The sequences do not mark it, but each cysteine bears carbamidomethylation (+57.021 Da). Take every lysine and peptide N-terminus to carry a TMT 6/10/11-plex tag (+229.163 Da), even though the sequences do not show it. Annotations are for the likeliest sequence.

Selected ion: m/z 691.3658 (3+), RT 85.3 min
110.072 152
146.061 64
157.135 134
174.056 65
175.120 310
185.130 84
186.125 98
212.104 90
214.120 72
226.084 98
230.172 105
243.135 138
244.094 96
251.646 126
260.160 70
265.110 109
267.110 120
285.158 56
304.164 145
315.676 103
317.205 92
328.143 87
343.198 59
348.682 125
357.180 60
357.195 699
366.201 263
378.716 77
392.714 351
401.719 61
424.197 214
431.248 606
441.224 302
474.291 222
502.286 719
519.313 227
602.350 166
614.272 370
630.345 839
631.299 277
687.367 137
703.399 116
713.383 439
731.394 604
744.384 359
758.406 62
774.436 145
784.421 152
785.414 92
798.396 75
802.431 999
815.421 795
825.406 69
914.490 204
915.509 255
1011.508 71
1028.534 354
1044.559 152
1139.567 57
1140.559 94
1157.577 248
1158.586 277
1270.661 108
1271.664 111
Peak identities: y1 175.120, y2 304.164, y3 441.224, y4 631.299, y5 744.384, y6 815.421, y7 914.490, y8 1028.534, y9 1157.577, y10 1270.661, b1 317.205, b2 431.248, b3 502.286, b4 630.345, b5 731.394, b6 802.431, b7 915.509, b8 1044.559, y3-NH3 424.197, y4-NH3 614.272, y6-NH3 798.396, y8-NH3 1011.508, y9-H2O 1139.567, y9-NH3 1140.559, b5-H2O 713.383, b6-H2O 784.421, a3 474.291, a4 602.350, a5 703.399, a6 774.436, int AL-CO 157.135, int AL 185.130, int NV-CO 186.125, int NV 214.120, int EN-H2O 226.084, int LE 243.135, int EN 244.094, int HE 267.110, int NVA 285.158, int W[+3.9949]H 328.143, int LEN 357.180, immonium H 110.072, cleaved tag 230.172, y9 isotope 1158.586, y10 isotope 1271.664
Putative peptide: SNAQTALENVALW[+3.9949]HER (prob. 90%)
Theoretical neutral mass: 2071.0650 Da
Cleavages seen: 15 of 15
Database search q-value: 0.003
Protein's organism: Desulfitobacterium hafniense
Measured neutral mass: 2071.076 Da
Order not shown by the fragments: none

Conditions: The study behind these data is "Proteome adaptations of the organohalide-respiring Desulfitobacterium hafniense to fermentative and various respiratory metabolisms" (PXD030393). Taxon: Desulfitobacterium hafniense DCB-2. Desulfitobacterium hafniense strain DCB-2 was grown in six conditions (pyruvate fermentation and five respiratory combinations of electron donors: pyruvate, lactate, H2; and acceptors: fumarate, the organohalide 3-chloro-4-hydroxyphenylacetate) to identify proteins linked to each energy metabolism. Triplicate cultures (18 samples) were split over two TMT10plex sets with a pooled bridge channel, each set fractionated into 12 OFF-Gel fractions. Sample details: strain: DCB-2; material: cells; extract: OFF-Gel peptide fraction; fraction: 05. Protease: trypsin. Spectra were recorded on Orbitrap Fusion Lumos using HCD fragmentation.